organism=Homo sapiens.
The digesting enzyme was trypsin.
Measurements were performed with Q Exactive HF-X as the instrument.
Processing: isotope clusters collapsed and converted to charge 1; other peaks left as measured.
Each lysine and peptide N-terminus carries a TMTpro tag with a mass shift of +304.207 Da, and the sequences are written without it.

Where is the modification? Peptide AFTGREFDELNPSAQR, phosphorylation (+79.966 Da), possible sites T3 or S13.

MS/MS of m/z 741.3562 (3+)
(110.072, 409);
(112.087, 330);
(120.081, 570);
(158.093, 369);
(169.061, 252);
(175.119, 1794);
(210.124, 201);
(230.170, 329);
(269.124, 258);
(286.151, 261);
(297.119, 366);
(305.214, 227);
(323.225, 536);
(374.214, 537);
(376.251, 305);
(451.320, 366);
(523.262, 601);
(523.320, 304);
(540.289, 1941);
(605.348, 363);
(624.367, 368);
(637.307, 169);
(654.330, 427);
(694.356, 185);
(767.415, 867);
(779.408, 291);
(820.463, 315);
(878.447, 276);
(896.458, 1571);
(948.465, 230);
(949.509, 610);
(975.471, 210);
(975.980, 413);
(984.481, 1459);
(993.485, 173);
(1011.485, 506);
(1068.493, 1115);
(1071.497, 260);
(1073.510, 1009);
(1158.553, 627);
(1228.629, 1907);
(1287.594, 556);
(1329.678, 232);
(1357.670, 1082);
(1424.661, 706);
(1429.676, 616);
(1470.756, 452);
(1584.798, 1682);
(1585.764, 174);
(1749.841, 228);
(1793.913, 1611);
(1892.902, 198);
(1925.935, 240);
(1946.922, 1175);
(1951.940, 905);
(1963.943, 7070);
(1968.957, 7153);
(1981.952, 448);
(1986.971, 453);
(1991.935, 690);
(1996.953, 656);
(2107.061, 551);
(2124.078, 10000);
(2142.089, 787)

Looking at b8 at 1228.629, b9 at 1357.670 and b11 at 1584.798, the match is with S13, not with T3. The answer is S13, corresponding to AFTGREFDELNPS[Phospho]AQR.

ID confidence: 0.99
Assigned peaks: 112.087: R-NH3 immonium, 120.081: F immonium, 158.093: y1-NH3, 175.119: y1, 286.151: y2-NH3, 305.214: whole tag, 374.214: y3, 376.251: b1, 523.320: b2, 540.289: y5-H3PO4, 624.367: b3, 654.330: y6-H3PO4, 767.415: y7-H3PO4, 820.463: b5-NH3, 896.458: y8-H3PO4, 949.509: b6-NH3, 1011.485: y9-H3PO4, 1158.553: y10-H3PO4, 1228.629: b8, 1287.594: y11-H3PO4, 1329.678: a9, 1357.670: b9, 1470.756: b10, 1584.798: b11